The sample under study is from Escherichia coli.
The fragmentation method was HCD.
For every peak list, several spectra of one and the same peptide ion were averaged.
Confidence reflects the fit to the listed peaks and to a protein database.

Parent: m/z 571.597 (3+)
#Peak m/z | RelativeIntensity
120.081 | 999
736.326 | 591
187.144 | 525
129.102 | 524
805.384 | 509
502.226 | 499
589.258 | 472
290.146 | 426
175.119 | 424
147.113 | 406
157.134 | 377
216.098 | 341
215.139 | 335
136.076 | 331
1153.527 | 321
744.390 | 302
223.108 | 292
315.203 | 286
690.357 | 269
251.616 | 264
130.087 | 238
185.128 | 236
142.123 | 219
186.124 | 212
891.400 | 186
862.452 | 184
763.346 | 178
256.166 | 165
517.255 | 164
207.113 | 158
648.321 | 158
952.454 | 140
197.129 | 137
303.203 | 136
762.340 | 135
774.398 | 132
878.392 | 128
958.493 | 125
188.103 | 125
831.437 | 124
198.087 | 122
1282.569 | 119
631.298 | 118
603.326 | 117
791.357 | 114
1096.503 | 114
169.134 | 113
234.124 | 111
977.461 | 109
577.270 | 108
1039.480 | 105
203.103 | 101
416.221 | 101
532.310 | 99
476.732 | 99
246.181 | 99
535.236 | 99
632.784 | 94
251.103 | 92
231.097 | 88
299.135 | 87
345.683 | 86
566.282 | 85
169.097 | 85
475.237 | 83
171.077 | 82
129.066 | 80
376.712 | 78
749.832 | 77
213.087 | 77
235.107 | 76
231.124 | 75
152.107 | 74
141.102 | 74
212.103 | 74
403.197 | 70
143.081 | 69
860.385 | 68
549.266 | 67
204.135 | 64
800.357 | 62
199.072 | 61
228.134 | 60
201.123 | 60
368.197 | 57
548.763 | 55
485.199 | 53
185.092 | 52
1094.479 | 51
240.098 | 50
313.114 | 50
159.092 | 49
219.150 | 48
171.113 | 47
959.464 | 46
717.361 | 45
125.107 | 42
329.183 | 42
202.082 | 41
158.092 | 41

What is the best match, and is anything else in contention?
ITN[+0.9840]TEGGSFN[+0.9840]SHYGVK, 0.99

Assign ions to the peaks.
immonium F 120.081; y1-H2O 129.102; y1-NH3 130.087; immonium Y 136.076; y1 147.113; y3++ 152.107; a2 187.144; b2-H2O 197.129; int(GGS) 202.082; b2 215.139; y2 246.181; y3 303.203; y6++ 345.683; y7++ 403.197; y8++ 476.732; y10++ 548.763; y10++ isotope 549.266; y11++ 577.270; y5 603.326; y12-H2O++ 632.784; y6 690.357; y14++ 749.832; y15-H2O++ 791.357; y15++ 800.357; y7 805.384; y8 952.454; y9 1039.480; y10 1096.503; y11 1153.527; y12 1282.569